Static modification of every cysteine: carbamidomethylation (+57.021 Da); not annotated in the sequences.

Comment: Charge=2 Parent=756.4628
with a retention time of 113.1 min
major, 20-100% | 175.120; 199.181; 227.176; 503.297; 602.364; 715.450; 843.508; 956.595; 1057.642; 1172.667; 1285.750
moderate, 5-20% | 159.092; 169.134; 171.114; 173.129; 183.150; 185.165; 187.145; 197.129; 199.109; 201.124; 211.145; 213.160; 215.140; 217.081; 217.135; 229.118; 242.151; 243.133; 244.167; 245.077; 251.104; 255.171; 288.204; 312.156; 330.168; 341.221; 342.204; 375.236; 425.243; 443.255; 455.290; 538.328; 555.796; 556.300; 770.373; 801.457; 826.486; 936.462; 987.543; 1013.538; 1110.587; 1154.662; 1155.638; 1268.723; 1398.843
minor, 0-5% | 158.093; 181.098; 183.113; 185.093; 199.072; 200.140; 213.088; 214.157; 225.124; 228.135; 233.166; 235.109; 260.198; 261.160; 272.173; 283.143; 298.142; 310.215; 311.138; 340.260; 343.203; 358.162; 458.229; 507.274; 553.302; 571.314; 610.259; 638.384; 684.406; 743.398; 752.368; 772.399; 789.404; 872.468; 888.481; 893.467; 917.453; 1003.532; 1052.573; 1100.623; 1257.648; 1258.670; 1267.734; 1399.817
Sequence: ILLDTIQLVQSLR, probability 0.99
Modified residues: none
Chemical formula: C68H122N18O20
Precursor mass error: +1.8 ppm
Bond coverage: 12 of 12
Precursor neutral mass: 1510.911 Da
Order not shown by the fragments: none
Explained peaks:
175.120: y1 +R
288.204: y2 +L
375.236: y3 +S
503.297: y4 +Q
602.364: y5 +V
715.450: y6 +L
843.508: y7 +Q
956.595: y8 +I
1057.642: y9 +T
1172.667: y10 +D
1285.750: y11 +L
1398.843: y12 +L
227.176: b2 +IL
340.260: b3 +L
455.290: b4 +D
158.093: y1-NH3
826.486: y7-NH3
1154.662: y10-H2O
1155.638: y10-NH3
1267.734: y11-H2O
1268.723: y11-NH3
538.328: b5-H2O
199.181: a2
173.129: internal SL-CO
183.113: internal SL-H2O
185.165: internal LV-CO
187.145: internal TI-CO
197.129: internal TI-H2O
199.072: internal DT-H2O
200.140: internal VQ-CO
201.124: internal SL
213.160: internal LV
214.157: internal IQ-CO
215.140: internal TI
217.081: internal DT
228.135: internal VQ
229.118: internal LD
242.151: internal IQ
312.156: internal LDT-H2O
330.168: internal LDT
341.221: internal QLV
342.204: internal LLD
443.255: internal LLDT
458.229: internal DTIQ

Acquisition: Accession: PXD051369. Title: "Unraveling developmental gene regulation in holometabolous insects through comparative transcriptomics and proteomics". Source organism: Bombyx mori. Experimental condition: material: whole animal; time: pupa, day 3 post-pupation; stage: pupa. Protease used: trypsin. Precursors were fragmented using HCD; instrument: Orbitrap Exploris 480.